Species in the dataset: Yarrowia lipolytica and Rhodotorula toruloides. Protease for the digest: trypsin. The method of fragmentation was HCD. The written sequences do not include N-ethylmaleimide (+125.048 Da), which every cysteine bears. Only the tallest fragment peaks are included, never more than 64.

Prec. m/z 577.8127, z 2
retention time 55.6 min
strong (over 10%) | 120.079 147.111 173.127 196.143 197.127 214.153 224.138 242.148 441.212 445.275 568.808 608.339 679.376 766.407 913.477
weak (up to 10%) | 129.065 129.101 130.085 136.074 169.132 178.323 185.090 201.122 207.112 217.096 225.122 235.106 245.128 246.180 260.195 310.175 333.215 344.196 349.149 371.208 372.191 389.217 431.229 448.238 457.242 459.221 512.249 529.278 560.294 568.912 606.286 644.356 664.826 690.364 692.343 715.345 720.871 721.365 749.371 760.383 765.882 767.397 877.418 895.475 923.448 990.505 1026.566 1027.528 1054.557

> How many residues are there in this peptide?
A total of 10 residues.

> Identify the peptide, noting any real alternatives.
QLFSAYGQLK
P(correct): 0.99

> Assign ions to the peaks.
120.079: Imm-F, 129.101: y1-H2O, 130.085: y1-NH3, 136.074: Imm-Y, 147.111: y1, 207.112: FS-CO internal, 214.153: a2, 217.096: FS-H2O internal, 224.138: b2-H2O, 225.122: b2-NH3, 235.106: FS internal, 242.148: b2, 260.195: y2, 349.149: YGQ internal, 371.208: b3-H2O, 372.191: b3-NH3, 389.217: b3, 445.275: y4, 448.238: y8-H2O++, 457.242: y8++, 459.221: b4-NH3, 529.278: b5-H2O, 568.808: p-H2O++, 608.339: y5, 679.376: y6, 692.343: b6-H2O, 766.407: y7, 877.418: b8-H2O, 895.475: y8-H2O, 913.477: y8, 990.505: b9-H2O, 1026.566: y9

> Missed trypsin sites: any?
Zero.

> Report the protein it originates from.
Pre-rRNA processing protein Mrd1 (Rt10032_c15g5484, A0A511KM98, Rhodotorula toruloides), residues 1124 to 1133; it is shared, with other genes numbering 3.

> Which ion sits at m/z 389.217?
The ion observed at m/z 389.217 is b3. It represents the first 3 residues (QLF), charge 1+.

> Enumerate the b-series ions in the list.
b2 and b3.